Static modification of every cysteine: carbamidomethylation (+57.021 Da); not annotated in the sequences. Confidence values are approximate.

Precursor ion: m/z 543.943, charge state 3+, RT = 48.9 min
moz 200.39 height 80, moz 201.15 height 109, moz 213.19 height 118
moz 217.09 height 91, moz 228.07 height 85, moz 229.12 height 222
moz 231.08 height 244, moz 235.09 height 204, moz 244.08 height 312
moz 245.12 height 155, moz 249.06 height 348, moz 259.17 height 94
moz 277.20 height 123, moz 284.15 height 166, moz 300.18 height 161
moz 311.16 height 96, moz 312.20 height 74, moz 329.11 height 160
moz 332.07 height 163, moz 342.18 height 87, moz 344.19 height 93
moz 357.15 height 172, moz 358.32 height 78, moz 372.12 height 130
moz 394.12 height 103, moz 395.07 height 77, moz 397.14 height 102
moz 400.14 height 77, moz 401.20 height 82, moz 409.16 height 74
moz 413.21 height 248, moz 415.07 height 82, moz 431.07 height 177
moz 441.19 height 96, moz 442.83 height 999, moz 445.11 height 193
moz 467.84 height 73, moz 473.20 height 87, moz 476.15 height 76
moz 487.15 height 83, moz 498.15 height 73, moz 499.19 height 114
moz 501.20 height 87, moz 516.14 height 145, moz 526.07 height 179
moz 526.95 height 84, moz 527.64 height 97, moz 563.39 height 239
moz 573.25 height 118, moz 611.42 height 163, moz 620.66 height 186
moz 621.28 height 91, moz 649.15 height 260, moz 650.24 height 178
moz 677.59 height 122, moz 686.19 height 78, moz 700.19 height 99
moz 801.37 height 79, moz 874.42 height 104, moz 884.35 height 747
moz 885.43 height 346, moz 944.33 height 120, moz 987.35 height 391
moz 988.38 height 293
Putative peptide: EFLDAGIPHLQMMK
Reliability: 0.99
Mods: none; Molecular formula: C73H116N18O20S2; Explained intensity: 36%; Organism: Bacillus subtilis; Observed mass: 1628.807 Da
What each peak is: a2 (249.06), b2-H2O (259.17), b2 (277.20), b3-H2O (372.12), y3 (409.16), y7++ (442.83), b4-H2O (487.15), y8++ (499.19), y13+++ (501.20), y9++ (527.64), y10++ (563.39), b11++ (611.42), y11++ (621.28), y12++ (677.59), y7 (884.35), y7 M+1 (885.43)

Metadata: The sample is from Bacillus subtilis subsp. subtilis NCIB 3610 = ATCC 6051 = DSM 10. Cleaved with trypsin. The data were collected using HCD fragmentation. Fragment m/z values are accurate only to about 0.5.